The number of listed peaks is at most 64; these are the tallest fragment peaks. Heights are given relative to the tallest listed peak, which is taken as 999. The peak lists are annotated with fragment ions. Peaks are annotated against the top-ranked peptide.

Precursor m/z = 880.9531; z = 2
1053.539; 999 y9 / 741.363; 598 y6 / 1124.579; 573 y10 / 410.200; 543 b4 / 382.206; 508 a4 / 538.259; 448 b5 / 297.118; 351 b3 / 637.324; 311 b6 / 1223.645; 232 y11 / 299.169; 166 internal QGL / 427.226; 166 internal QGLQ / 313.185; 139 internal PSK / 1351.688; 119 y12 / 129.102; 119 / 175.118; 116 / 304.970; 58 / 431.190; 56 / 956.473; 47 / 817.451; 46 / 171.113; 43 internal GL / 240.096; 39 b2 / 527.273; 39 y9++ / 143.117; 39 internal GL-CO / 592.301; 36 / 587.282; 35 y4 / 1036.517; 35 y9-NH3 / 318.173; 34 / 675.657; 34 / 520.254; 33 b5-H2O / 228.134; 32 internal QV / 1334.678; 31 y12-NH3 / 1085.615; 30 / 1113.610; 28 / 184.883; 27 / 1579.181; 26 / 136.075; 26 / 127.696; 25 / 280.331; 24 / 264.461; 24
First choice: [Gln->pyro-Glu]-QQGLQVAPSKPGPWRE - 0.90
PTMs: cyclisation to pyroglutamate on the N-terminus | Molecular formula: C79H121N23O23 | Calculated mass: 1759.9006 Da | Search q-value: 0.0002 | From protein: ATP-dependent DNA helicase DDX31 (Ddx31, Q6NZQ2) | Protein positions: 672-687 | Taxon: Mus musculus | Measured neutral mass: 1759.892 Da

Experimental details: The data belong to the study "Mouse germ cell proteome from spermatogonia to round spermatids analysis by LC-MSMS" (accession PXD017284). Derived from Mus musculus. Conditions of this sample: material: male germ cells; fraction: fraction 4. The digest was prepared with trypsin. MS2 spectra: HCD, acquired on Q Exactive HF.